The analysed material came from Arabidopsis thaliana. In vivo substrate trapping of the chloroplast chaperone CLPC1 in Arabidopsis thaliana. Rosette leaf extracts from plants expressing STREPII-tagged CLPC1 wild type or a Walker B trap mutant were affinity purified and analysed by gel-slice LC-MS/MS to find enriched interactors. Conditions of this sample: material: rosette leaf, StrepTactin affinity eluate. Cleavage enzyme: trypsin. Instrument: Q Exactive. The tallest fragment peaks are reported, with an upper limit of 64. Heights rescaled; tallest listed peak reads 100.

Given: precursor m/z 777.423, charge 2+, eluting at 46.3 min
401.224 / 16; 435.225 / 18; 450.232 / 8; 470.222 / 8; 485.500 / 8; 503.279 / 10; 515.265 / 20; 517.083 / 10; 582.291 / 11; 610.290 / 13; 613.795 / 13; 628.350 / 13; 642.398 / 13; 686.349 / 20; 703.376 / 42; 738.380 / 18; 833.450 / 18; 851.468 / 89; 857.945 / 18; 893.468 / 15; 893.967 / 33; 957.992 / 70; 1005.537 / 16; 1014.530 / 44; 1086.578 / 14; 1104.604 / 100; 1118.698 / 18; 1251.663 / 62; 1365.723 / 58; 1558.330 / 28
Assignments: y4 at 450.232, y7 at 703.376, b5 at 610.290, b6 at 738.380, b7 at 851.468, b9 at 1005.537, b9^2 at 503.279, b10 at 1104.604, b11 at 1251.663, b12 at 1365.723, y7-NH3 at 686.349, b7-H2O at 833.450, b10-H2O at 1086.578, a5 at 582.291
Assignment: LADYFKIPGVFNLG
Assignment confidence: very strong
Formula: C76H112N16O19
Calculated monoisotopic mass: 1552.8290 Da
Intensity explained: 58%
Bonds covered: 7 of 13
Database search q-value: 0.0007
Observed mass: 1552.831 Da